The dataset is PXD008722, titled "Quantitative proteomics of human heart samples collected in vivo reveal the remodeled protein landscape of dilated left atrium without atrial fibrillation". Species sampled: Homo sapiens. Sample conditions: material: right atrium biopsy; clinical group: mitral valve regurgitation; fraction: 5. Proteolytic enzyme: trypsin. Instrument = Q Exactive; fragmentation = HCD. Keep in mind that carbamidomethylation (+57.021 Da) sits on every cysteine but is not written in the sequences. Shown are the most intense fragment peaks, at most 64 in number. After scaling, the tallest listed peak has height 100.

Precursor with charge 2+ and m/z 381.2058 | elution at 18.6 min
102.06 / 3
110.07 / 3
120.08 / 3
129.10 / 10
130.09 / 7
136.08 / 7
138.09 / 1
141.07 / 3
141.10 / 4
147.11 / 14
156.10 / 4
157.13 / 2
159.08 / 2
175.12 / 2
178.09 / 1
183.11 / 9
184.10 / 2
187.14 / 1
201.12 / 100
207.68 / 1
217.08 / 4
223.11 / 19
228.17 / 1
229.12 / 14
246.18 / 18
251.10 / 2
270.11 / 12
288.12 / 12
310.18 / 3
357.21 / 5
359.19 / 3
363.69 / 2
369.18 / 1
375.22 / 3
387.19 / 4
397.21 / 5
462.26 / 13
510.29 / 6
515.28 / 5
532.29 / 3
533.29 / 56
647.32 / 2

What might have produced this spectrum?
1) DLASEVK, near certain, 99%

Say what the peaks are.
102.06 E immonium | 129.10 y1-H2O | 130.09 y1-NH3 | 141.07 internal AS-H2O | 147.11 y1 | 159.08 internal AS | 201.12 a2 | 217.08 internal SE | 228.17 y2-H2O | 229.12 b2 | 246.18 y2 | 270.11 internal ASE-H2O | 288.12 internal ASE | 357.21 y3-H2O | 359.19 a4 | 369.18 b4-H2O | 375.22 y3 | 387.19 b4 | 462.26 y4 | 515.28 y5-H2O | 533.29 y5

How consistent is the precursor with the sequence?
Theoretical m/z = 381.2056, thus error = +0.5 ppm.

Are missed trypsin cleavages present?
Zero missed sites.

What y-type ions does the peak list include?
y1, y2, y3, y4 and y5.